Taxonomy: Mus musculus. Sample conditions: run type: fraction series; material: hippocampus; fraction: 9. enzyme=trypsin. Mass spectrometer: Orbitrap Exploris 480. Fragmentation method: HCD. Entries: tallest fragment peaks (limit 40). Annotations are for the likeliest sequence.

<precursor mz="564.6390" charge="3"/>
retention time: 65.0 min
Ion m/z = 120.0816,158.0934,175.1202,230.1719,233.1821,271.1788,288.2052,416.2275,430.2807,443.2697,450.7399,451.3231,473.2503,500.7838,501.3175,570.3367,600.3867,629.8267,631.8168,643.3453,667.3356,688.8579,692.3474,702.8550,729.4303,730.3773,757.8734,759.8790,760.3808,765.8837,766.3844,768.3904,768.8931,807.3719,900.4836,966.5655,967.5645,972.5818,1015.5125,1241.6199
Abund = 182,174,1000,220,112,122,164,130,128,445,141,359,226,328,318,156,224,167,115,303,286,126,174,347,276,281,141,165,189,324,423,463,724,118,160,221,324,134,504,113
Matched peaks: 175.12: y1, 288.21: y2, 430.28: y4, 501.32: y5, 600.39: y6, 729.43: y7, 443.27: y8(2+), 500.78: y9(2+), 629.83: y11(2+), 692.35: b3, 807.37: b4, 631.82: b8(2+), 667.34: b9(2+), 702.86: b10(2+), 158.09: y1-NH3, 271.18: y2-NH3, 1241.62: y11-NH3
Suggested sequence: (+304.21)-EEEDREVAAAIR
Chance of being right: 0.99
Formula: C64[13C]7H119N19[15N]2O26; Monoisotopic mass: 1690.8811 Da; Intensity explained: 43%; Residues whose order the peaks leave open: none